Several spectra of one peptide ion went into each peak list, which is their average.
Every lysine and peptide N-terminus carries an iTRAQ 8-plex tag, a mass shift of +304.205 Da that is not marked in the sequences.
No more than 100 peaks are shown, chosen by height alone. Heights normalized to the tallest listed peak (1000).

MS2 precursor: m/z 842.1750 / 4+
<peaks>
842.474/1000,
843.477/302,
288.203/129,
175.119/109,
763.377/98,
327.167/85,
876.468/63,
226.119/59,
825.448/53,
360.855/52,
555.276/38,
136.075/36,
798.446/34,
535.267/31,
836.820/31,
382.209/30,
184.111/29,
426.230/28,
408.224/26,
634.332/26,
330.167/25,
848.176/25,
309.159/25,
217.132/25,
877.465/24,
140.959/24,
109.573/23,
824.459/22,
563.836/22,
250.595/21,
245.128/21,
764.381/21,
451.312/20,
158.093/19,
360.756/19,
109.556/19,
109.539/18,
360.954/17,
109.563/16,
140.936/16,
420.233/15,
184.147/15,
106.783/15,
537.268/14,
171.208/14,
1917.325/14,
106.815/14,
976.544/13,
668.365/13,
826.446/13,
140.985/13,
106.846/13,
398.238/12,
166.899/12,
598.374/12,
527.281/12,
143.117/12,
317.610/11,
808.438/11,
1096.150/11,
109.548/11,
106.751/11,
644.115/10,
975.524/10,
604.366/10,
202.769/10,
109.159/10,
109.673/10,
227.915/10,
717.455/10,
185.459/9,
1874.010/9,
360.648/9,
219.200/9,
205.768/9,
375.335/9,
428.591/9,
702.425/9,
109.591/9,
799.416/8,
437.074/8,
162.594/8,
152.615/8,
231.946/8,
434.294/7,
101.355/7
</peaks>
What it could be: {"DDVELVAVNDPFITTEYMTYM(+15.99)FK": "50%", "DDVELVAVNDPFITTEYM(+15.99)TYMFK": "35%"}
The peaks do not settle the modification site.
Peak annotations (top candidate): 136.075 = imm(Y) | 420.233 = b1 | 434.294 = y1-NH3 | 451.312 = y1 | 535.267 = b2 | 598.374 = y2 | 634.332 = b3 | 763.377 = b4 | 764.381 = b4 isotope | 876.468 = b5 | 877.465 = b5 isotope | 975.524 = b6

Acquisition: The sample derives from Arabidopsis thaliana. Method used for fragmentation: HCD.